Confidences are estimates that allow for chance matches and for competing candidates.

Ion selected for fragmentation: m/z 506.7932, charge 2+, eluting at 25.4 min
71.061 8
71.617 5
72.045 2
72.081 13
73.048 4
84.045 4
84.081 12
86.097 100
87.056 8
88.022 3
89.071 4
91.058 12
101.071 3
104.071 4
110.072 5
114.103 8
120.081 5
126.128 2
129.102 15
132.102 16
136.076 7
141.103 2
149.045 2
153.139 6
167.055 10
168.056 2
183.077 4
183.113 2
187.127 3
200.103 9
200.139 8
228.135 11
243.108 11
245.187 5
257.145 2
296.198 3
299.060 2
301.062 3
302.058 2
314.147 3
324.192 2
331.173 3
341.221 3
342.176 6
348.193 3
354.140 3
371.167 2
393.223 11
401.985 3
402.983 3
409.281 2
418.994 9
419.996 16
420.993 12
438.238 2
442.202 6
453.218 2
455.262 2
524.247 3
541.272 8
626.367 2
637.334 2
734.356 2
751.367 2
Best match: AQNQVLNLI
Est. probability: 99%
Modified residues: none | Theoretical neutral mass: 1011.5713 Da | Precursor mass error: +0.5 ppm | Matched intensity: 45% | Neutral mass: 1011.572 Da | Residues the ladder does not order: A1-Q2, L6-N7
Assignments:
- 86.097: imm. L/I
- 132.102: y1
- 72.081: imm. V
- 200.103: b2
- 87.056: imm. N
- 541.272: b5
- 342.176: NQV internal
- 442.202: b4
- 245.187: y2
- 84.045: imm. Q-NH3
- 183.077: b2-NH3
- 101.071: imm. Q
- 524.247: b5-NH3
- 314.147: b3
- 341.221: y3-H2O
- 455.262: NQVL internal
- 751.367: b7-NH3
- 637.334: b6-NH3
- 371.167: QNQ internal

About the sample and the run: Sample organism: Homo sapiens. Recorded for this sample: material: kidney tumour tissue; clinical group: renal cell carcinoma; extract: HLA class I immunopeptides (W6/32 immunoprecipitation); fraction: 7. No protease digestion was performed before the peptides were measured. Which instrument? Q Exactive HF.